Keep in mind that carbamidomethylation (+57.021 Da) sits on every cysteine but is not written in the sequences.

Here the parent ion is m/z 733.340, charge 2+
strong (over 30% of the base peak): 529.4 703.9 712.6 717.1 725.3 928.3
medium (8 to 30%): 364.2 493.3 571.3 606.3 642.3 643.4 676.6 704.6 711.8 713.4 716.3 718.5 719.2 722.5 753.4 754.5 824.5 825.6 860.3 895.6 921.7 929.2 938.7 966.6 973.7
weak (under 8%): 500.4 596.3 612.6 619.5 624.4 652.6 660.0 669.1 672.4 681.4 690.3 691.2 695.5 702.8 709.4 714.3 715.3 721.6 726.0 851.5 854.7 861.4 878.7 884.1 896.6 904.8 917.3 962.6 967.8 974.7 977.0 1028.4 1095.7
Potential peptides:
- [Carbamyl]-AQQEAAAFLEGCK (85%)
- other (15%)
Elemental formula: C61H96N18O22S
Observed mass: 1464.665 Da
Fragment assignments:
364.2  y3
493.3  y4
500.4  b4
571.3  b5
606.3  y5
624.4  b6-H2O
642.3  b6
643.4  b6 M+1
676.6  y12²⁺
695.5  b7-H2O
713.4  b7
714.3  b7 M+1
725.3  parent-NH3²⁺
753.4  y6
754.5  y6 M+1
824.5  y7
825.6  y7 M+1
895.6  y8
896.6  y8 M+1
966.6  y9
967.8  y9 M+1
973.7  b9
974.7  b9 M+1
1095.7  y10

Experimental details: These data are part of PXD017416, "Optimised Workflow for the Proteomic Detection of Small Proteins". Derived from Bacillus subtilis subsp. subtilis str. 168. Experimental condition: strain: 168 trp+; material: cells; extract: Lys-C digest; method: LTQ Orbitrap Elite, CID. The data were collected using CID fragmentation. MS2 resolution: low (0.5 m/z tolerance).